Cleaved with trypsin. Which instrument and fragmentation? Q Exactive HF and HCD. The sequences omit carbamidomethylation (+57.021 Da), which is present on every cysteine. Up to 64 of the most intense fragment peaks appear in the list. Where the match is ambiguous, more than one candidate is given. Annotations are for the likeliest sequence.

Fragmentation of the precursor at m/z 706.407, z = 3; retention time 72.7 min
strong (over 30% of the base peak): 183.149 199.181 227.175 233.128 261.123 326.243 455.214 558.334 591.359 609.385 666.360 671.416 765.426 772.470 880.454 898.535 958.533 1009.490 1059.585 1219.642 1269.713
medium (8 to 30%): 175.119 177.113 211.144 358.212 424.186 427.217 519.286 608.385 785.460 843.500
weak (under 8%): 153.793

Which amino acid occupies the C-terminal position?
Arginine (R)

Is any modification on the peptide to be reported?
Nope.

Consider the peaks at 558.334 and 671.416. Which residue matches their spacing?
With a residue mass of 113.084, leucine or isoleucine (L/I) matches the gap of 113.082.

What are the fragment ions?
y1+ 175.119
PL-CO internal 183.149
a2+ 199.181
PL internal 211.144
b2+ 227.175
PY-CO internal 233.128
PY internal 261.123
b3+ 326.243
PYY internal 424.186
PLTD internal 427.217
y5+ 558.334
y6+ 671.416
y7+ 772.470
y8+ 843.500
y9+ 958.533
y10+ 1059.585
y12+ 1269.713

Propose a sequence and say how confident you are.
#1 LLVVPYYPLTDATLGNIVR	99%

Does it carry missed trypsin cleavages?
The peptide contains none.

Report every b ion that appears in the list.
b2 and b3.

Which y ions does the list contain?
y1, y5, y6, y7, y8, y9, y10 and y12.